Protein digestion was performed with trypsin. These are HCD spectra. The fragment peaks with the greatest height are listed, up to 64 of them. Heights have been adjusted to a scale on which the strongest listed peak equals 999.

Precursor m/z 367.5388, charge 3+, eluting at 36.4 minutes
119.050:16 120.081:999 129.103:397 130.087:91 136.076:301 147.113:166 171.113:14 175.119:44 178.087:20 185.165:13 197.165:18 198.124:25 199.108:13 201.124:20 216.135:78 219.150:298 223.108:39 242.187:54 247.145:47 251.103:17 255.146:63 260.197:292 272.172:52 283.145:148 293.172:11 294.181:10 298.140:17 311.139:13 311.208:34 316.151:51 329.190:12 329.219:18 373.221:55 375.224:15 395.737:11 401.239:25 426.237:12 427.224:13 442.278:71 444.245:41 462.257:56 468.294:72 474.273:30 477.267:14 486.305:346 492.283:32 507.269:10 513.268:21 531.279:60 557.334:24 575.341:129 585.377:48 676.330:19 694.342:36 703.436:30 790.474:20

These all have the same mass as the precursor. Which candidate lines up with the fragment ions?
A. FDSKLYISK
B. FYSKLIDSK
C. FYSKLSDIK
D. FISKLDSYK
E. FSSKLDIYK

(C)
In terms of matched b and y ions, the counts are 2 for A, 8 for B, 10 for C, 3 for D and 2 for E.

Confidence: confident, 99%
Assignments:
- 120.08: immonium F
- 129.10: y1-H2O
- 130.09: y1-NH3
- 136.08: immonium Y
- 147.11: y1
- 198.12: internal SK-H2O
- 201.12: internal LS
- 216.14: internal SK
- 223.11: internal YS-CO
- 242.19: y2-H2O
- 251.10: internal YS
- 260.20: y2
- 283.15: a2
- 298.14: internal LSD-H2O
- 311.14: b2
- 311.21: internal SKL-H2O
- 316.15: internal LSD
- 329.22: internal SKL
- 375.22: y3
- 395.74: y7^2+
- 444.25: y4-H2O
- 462.26: y4
- 477.27: y8^2+
- 492.28: internal YSKL
- 557.33: y5-H2O
- 575.34: y5
- 703.44: y6
- 790.47: y7